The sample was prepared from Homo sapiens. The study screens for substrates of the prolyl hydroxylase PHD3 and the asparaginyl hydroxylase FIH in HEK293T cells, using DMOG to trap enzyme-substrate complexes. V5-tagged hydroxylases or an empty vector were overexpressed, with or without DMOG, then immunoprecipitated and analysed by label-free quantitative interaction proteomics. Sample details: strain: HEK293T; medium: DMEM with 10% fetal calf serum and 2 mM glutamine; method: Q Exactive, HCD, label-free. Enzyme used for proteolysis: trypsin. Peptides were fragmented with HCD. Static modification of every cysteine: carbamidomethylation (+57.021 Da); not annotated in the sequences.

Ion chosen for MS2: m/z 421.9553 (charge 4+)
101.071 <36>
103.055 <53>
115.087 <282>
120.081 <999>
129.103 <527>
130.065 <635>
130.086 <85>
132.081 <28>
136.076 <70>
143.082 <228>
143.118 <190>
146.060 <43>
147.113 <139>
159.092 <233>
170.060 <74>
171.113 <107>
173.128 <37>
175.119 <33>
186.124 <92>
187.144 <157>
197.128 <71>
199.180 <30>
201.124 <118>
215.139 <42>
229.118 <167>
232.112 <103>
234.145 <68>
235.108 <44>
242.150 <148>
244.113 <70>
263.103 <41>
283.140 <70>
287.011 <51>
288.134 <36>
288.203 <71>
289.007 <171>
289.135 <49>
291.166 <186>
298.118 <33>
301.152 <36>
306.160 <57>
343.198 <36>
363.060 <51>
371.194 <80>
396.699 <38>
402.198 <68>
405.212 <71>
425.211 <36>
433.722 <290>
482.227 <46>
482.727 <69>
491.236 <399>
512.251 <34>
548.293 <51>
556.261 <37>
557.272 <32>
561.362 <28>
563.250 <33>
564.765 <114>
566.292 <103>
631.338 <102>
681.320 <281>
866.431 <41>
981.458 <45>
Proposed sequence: AAVEWFDGKDFQGSK
Match confidence: 99%
Mods: none; Molecular formula: C77H109N19O24; Precursor error: +1.7 ppm; Intensity explained: 71%; Bond coverage: 12 of 14; Taxon: Homo sapiens; Order taken from the database: F11-Q12
Identified fragments:
mz,ion
147.113,y(1)
234.145,y(2)
291.166,y(3)
566.292,y(5)
681.320,y(6)
405.212,y(7) 2+
866.431,y(8)
433.722,y(8) 2+
981.458,y(9)
491.236,y(9) 2+
564.765,y(10) 2+
143.082,b(2)
242.150,b(3)
371.194,b(4)
557.272,b(5)
129.103,y(1)-H2O
130.086,y(1)-NH3
402.198,y(4)-NH3
396.699,y(7)-NH3 2+
425.211,y(8)-NH3 2+
482.227,y(9)-H2O 2+
482.727,y(9)-NH3 2+
556.261,y(10)-NH3 2+
115.087,a(2)
343.198,a(4)
143.118,internal AV-CO
171.113,internal AV
186.124,internal GK
201.124,internal VE-CO
229.118,internal VE
235.108,internal FD-CO
263.103,internal FD
301.152,internal DGK
101.071,imm. Q
120.081,imm. F
159.092,imm. W